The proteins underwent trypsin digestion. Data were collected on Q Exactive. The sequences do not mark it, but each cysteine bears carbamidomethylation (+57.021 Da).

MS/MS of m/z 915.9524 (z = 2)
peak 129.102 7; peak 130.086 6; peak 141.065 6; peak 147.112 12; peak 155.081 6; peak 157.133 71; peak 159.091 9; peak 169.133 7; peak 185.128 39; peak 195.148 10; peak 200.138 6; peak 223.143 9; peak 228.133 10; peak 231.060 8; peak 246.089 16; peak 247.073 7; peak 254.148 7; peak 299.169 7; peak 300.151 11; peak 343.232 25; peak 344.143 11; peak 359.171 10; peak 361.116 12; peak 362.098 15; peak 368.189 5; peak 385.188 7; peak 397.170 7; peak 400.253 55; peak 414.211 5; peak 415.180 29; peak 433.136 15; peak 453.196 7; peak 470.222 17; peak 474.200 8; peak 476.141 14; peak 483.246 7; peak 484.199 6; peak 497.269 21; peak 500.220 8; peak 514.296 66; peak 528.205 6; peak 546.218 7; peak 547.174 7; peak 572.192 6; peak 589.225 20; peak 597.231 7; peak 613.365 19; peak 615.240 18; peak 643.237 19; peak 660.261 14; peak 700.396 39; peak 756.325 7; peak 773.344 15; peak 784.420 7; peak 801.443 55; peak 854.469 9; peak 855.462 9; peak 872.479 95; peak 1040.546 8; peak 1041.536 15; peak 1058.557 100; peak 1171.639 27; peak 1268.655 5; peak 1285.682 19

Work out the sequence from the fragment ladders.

The neutral mass of the precursor (m/z 915.9524, 2+) is 1829.890 Da.

y ladder, starting at 19.018 for water plus a proton, read from the C-terminus:
y1 147.112: +128.094 = K
y3 343.232: +196.120 = a gap consistent with P + V
y4 400.253: +57.021 = G
y5 514.296: +114.043 = N
y6 613.365: +99.069 = V
y7 700.396: +87.031 = S
y8 801.443: +101.047 = T
y9 872.479: +71.036 = A
y10 1058.557: +186.078 = W
y11 1171.639: +113.082 = L/I
y12 1285.682: +114.043 = N
From the last y ion up to MH+: 545.22 = a gap of unknown composition

The b ions, taken from the N-terminus, build up from a proton (1.007):
b2 185.128: +184.121 = a gap consistent with A + L/I
b3 300.151: +115.023 = D
b4 415.180: +115.029 = D
b5 546.218: +131.038 = M
b6 660.261: +114.043 = N
b7 773.344: +113.083 = L/I

Reading, N- to C-terminus: [184.121]DDMNLWATSVNG[196.120]K (unresolved stretches are given as masses). Mass does not tell L from I, so L stands for either.

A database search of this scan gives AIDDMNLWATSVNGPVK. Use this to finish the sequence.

AI accounts for the 184.121 gap (calc. 184.121).
PV accounts for the 196.120 gap (calc. 196.121).
The whole peptide comes to 1829.898 Da, against 1829.890 measured.

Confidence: 99%
Peaks accounted for: y1-H2O (129.10), y1-NH3 (130.09), y1 (147.11), int(GP) (155.08), a2 (157.13), W immonium (159.09), b2 (185.13), int(NL-CO) (200.14), int(NL) (228.13), int(DD) (231.06), int(MN) (246.09), int(DM) (247.07), int(GPV) (254.15), b3 (300.15), y3 (343.23), int(IDD) (344.14), int(MNL) (359.17), int(DMN) (361.12), int(DDM) (362.10), int(VNGP) (368.19), b4-H2O (397.17), y4 (400.25), int(NLW) (414.21), b4 (415.18), int(DMNL) (474.20), int(DDMN) (476.14), y5-NH3 (497.27), y5 (514.30), b5-H2O (528.21), b5 (546.22), y6 (613.37), b6-NH3 (643.24), b6 (660.26), y7 (700.40), b7-NH3 (756.33), b7 (773.34), y8-NH3 (784.42), y8 (801.44), y9-H2O (854.47), y9 (872.48), y10-H2O (1040.55), y10-NH3 (1041.54), y10 (1058.56), y11 (1171.64), y12-NH3 (1268.66), y12 (1285.68)